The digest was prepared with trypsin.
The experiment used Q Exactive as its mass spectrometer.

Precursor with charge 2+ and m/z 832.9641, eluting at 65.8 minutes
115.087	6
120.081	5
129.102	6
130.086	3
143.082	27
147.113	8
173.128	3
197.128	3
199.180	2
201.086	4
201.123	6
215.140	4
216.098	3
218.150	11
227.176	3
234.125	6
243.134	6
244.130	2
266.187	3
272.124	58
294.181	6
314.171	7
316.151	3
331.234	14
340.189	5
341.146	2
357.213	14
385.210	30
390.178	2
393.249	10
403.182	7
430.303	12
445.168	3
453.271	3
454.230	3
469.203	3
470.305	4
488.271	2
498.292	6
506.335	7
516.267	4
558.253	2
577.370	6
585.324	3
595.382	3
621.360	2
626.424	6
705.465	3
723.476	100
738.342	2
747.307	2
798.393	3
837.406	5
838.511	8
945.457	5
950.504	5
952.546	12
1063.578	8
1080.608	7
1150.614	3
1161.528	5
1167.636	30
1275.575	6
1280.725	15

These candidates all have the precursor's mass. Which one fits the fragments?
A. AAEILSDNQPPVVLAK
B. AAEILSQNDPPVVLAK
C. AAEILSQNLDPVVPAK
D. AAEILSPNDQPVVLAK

Choose B, AAEILSQNDPPVVLAK.

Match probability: 99%
Fragment matches:
a2 115.09
y1-H2O 129.10
y1-NH3 130.09
b2 143.08
y1 147.11
int(PV) 197.13
int(IL-CO) 199.18
int(AE) 201.09
y2-NH3 201.12
int(EI-CO) 215.14
int(SQ) 216.10
y2 218.15
int(IL) 227.18
int(EI) 243.13
a3 244.13
b3 272.12
int(PPV) 294.18
int(AEI) 314.17
y3 331.23
a4 357.21
b4 385.21
int(PPVV) 393.25
y4 430.30
int(SQND) 445.17
b5 498.29
int(PPVVL) 506.34
int(PPVVLA) 577.37
b6 585.32
y6 626.42
y7 723.48
y8 838.51
y9 952.55
y10-NH3 1063.58
y10 1080.61
y11-NH3 1150.61
y11 1167.64
y12 1280.73